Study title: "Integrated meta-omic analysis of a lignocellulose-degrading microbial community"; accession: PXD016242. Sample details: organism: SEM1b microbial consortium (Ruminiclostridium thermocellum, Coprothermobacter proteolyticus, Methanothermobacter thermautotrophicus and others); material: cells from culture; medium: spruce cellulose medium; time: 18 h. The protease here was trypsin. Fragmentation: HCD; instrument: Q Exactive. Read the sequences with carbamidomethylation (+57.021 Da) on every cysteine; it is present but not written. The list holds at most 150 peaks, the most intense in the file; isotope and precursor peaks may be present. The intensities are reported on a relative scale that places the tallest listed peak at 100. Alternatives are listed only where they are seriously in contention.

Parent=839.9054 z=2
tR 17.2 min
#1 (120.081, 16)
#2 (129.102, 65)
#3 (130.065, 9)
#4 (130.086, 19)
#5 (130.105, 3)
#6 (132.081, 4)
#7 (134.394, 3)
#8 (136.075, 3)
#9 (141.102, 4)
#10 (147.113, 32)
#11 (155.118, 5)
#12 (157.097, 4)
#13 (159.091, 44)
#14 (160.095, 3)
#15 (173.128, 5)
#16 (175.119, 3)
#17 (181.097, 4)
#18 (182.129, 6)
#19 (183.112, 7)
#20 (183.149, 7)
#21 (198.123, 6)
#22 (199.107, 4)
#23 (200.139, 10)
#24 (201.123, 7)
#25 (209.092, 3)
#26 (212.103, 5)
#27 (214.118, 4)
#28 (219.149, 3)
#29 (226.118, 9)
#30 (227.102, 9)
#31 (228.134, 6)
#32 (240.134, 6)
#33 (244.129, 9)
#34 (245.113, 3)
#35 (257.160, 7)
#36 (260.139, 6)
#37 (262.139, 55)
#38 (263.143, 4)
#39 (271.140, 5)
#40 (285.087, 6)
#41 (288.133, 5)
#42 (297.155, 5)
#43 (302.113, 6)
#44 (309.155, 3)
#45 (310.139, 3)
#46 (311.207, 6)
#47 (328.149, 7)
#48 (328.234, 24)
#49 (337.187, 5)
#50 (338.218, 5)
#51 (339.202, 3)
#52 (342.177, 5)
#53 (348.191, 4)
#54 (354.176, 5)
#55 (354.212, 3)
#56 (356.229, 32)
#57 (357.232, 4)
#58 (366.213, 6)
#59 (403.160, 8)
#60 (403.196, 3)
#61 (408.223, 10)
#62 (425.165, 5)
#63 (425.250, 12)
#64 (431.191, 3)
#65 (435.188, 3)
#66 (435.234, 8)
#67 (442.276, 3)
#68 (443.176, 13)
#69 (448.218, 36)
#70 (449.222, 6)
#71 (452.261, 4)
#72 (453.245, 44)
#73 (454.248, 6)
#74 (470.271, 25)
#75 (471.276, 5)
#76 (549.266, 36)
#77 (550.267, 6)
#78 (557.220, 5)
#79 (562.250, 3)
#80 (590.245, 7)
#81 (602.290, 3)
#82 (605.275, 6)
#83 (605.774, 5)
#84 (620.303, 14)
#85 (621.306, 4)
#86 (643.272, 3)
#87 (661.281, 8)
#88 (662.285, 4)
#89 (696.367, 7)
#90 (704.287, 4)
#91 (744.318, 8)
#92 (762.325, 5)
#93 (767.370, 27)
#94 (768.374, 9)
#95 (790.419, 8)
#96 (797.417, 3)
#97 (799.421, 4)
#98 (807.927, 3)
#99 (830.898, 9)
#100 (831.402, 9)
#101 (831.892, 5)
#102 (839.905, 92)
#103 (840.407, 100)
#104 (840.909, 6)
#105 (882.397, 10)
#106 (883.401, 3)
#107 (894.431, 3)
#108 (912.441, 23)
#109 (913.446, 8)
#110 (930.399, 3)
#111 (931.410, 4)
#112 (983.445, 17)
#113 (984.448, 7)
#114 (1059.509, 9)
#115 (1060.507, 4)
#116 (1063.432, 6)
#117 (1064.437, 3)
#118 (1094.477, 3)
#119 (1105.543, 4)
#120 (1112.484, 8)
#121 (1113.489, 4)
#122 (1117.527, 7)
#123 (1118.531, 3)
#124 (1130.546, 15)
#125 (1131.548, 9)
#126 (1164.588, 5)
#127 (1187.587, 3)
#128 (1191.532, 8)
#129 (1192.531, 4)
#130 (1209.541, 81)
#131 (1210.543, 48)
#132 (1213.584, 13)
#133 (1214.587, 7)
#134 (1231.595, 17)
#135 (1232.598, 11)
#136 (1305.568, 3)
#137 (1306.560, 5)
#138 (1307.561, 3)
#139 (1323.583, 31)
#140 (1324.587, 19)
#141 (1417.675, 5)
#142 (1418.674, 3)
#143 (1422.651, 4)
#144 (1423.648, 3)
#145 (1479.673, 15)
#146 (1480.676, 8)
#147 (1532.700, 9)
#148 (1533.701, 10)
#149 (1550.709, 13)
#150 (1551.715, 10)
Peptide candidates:
  KAGVNPETDFATWDK | 0.99
Modifications: none
Elemental formula: C75H111N19O25
Share of listed intensity explained: 86%
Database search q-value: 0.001
Species: Acetivibrio thermocellus
Peaks accounted for:
mz,ion
120.081,Imm-F
129.102,y(1)-H2O
130.086,y(1)-NH3
130.105,y(1)-H2O iso1
147.113,y(1)
157.097,internal-GV
159.091,Imm-W
160.095,Imm-W iso1
182.129,b(2)-H2O
183.112,b(2)-NH3
199.107,internal-PE-CO
200.139,b(2)
209.092,internal-PE-H2O
212.103,internal-NP
214.118,internal-VN
227.102,internal-PE
228.134,internal-AGV
240.134,b(3)-NH3
244.129,y(2)-H2O
245.113,y(2)-NH3
257.160,b(3)
260.139,internal-TW-CO
262.139,y(2)
263.143,y(2) iso1
271.140,internal-GVN
288.133,internal-TW
302.113,internal-WD
310.139,internal-PET-H2O
328.149,internal-PET
328.234,a(4)
338.218,b(4)-H2O
339.202,b(4)-NH3
342.177,internal-AGVN
356.229,b(4)
357.232,b(4) iso1
403.160,internal-TWD
431.191,y(3)-NH3
435.188,internal-TDFA
442.276,a(5)
443.176,internal-PETD
448.218,y(3)
449.222,y(3) iso1
452.261,b(5)-H2O
453.245,b(5)-NH3
454.248,b(5)-NH3 iso1
470.271,b(5)
471.276,b(5) iso1
549.266,y(4)
550.267,y(4) iso1
590.245,internal-PETDF
602.290,y(5)-H2O
605.275,y(10)(2+)
605.774,y(10)(2+) iso1
620.303,y(5)
621.306,y(5) iso1
661.281,internal-PETDFA
662.285,internal-PETDFA iso1
696.367,b(7)
767.370,y(6)
768.374,y(6) iso1
797.417,b(8)
830.898,p-H2O(2+)
831.402,p-H2O(2+) iso1
839.905,p(2+)
840.407,p(2+) iso1
840.909,p(2+) iso2
882.397,y(7)
883.401,y(7) iso1
894.431,b(9)-H2O
912.441,b(9)
913.446,b(9) iso1
983.445,y(8)
984.448,y(8) iso1
1059.509,b(10)
1060.507,b(10) iso1
1094.477,y(9)-H2O
1112.484,y(9)
1113.489,y(9) iso1
1130.546,b(11)
1131.548,b(11) iso1
1191.532,y(10)-H2O
1192.531,y(10)-H2O iso1
1209.541,y(10)
1210.543,y(10) iso1
1213.584,b(12)-H2O
1214.587,b(12)-H2O iso1
1231.595,b(12)
1232.598,b(12) iso1
1305.568,y(11)-H2O
1306.560,y(11)-NH3
1307.561,y(11)-NH3 iso1
1323.583,y(11)
1324.587,y(11) iso1
1417.675,b(13)
1418.674,b(13) iso1
1422.651,y(12)
1423.648,y(12) iso1
1479.673,y(13)
1480.676,y(13) iso1
1532.700,b(14)
1533.701,b(14) iso1
1550.709,y(14)
1551.715,y(14) iso1